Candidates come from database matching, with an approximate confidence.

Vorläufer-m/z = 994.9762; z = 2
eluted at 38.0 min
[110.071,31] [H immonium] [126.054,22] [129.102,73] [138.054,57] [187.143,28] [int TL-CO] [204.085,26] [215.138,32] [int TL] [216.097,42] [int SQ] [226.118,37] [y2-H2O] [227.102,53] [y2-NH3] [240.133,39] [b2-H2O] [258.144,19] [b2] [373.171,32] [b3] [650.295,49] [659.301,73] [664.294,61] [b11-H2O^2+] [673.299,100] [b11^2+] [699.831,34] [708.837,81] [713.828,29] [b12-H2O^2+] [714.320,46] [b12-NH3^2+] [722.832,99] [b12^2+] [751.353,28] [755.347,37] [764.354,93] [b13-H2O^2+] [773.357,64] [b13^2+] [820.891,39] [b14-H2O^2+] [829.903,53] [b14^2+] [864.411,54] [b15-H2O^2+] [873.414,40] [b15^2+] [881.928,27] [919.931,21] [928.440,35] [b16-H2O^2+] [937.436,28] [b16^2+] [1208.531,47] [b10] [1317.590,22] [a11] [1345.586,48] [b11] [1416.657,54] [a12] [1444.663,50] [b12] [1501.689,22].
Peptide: EKDEYACRVNHVTLSQP
Match confidence: almost certain
PTMs: none; Chemical formula: C84H133N25O29S; Share of listed intensity explained: 70%; Bonds covered: 9 of 16; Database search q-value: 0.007; From protein: Beta-2-microglobulin (B2M, P61769); Residues: 94-110; Organism: Homo sapiens; Measured neutral mass: 1987.938 Da; Order taken from the database: E1-K2, E4-N10

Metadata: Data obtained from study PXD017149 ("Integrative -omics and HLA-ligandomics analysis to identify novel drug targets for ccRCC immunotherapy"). This one is from Homo sapiens. No protease step here; the peptides were measured undigested. Fragmentation by HCD; spectra measured on LTQ Orbitrap.